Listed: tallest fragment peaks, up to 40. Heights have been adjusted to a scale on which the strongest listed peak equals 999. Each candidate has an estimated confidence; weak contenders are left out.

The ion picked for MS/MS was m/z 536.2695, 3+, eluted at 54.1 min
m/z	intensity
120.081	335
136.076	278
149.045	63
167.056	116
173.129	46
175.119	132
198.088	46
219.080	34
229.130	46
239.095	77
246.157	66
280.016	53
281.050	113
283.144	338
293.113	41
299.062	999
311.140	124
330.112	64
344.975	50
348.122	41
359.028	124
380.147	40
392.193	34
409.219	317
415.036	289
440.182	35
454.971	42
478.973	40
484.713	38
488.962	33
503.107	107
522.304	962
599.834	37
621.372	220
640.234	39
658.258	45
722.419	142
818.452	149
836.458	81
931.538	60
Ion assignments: 175.119 = y1+, 246.157 = y2+, 409.219 = y3+, 522.304 = y4+, 621.372 = y5+, 722.419 = y6+, 836.458 = y7+, 311.140 = b2+, 440.182 = b3+, 658.258 = b5+, 229.130 = y2-NH3+, 392.193 = y3-NH3+, 818.452 = y7-H2O+, 931.538 = y8-H2O+, 283.144 = a2+, 219.080 = int(SM), 293.113 = int(YE), 330.112 = int(ESM-H2O), 348.122 = int(ESM), 380.147 = int(YES), 120.081 = imm(F), 136.076 = imm(Y)
Sequences that fit:
- FYESMLNTVLYAR	very high
Mods: none
Theoretical neutral mass: 1605.7861 Da
Error: +0.3 ppm
Bonds covered: 10 of 12
Organism: Homo sapiens

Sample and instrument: This one is from Homo sapiens. The spectra were recorded with HCD fragmentation.